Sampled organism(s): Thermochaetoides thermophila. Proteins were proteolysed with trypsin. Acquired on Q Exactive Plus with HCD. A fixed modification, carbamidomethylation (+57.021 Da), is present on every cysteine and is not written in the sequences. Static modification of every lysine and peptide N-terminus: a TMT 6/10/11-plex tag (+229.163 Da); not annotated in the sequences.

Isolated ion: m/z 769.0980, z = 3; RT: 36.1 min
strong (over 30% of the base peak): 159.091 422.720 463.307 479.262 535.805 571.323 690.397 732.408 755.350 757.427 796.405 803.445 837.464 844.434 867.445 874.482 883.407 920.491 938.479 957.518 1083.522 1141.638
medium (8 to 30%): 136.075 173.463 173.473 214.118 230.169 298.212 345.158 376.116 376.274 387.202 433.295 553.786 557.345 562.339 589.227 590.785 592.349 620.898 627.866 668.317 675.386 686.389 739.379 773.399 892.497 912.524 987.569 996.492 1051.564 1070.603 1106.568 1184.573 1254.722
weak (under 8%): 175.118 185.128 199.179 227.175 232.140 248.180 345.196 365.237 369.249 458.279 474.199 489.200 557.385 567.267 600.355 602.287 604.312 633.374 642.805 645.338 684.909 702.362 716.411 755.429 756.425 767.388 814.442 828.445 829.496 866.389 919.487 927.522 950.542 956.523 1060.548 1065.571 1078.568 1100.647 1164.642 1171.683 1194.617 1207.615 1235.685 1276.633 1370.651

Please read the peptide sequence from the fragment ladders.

At charge 3+, a precursor m/z of 769.0980 gives a neutral mass of 2304.272 Da.

y-ion ladder, read starting at the C-terminus, from H2O plus a proton (19.018):
y1 376.274: +357.256 = K(+229.16)
y2 463.307: +87.033 = S
y3 592.349: +129.042 = E
y4 739.379: +147.030 = M(+15.99)
y5 796.405: +57.026 = G
y6 867.445: +71.040 = A
y7 938.479: +71.034 = A
y8 1051.564: +113.085 = L/I
y9 1164.642: +113.078 = L/I
y10 1235.685: +71.043 = A
The whole peptide (MH+) lies 1069.59 above the last y ion, matching residues not identified by this step

b ions, from the N-terminus, starting at a proton (1.007):
b1 345.196: +344.189 = D with the terminal +229.16
b 645.338: +300.142 = a gap consistent with H + Y, or N + W
b 702.362: +57.024 = G
b 773.399: +71.037 = A
b 844.434: +71.035 = A
b 957.518: +113.084 = L/I
b 1070.603: +113.085 = L/I
b 1141.638: +71.035 = A
b 1254.722: +113.084 = L/I

From these steps alone: D{300.142}GAALLALLAAGM(+15.99)ESK. Each L may be isoleucine.

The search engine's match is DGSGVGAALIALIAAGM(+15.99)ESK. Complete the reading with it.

GSGV weighs 300.143, for the gap of 300.142.
Calculated mass 2304.276 Da; observed 2304.272 Da.

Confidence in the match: high, 99%
Marked peaks: 214.118: internal GVG, 230.169: tag ion, 298.212: internal ALI, 345.196: b_1, 369.249: internal AALI, 376.274: y_1, 463.307: y_2, 592.349: y_3, 645.338: b_5, 675.386: y_4-CH4SO, 702.362: b_6, 732.408: y_5-CH4SO, 739.379: y_4, 773.399: b_7, 796.405: y_5, 803.445: y_6-CH4SO, 844.434: b_8, 867.445: y_6, 874.482: y_7-CH4SO, 938.479: y_7, 957.518: b_9, 987.569: y_8-CH4SO, 1051.564: y_8, 1070.603: b_10, 1100.647: y_9-CH4SO, 1141.638: b_11, 1164.642: y_9, 1171.683: y_10-CH4SO, 1235.685: y_10, 1254.722: b_12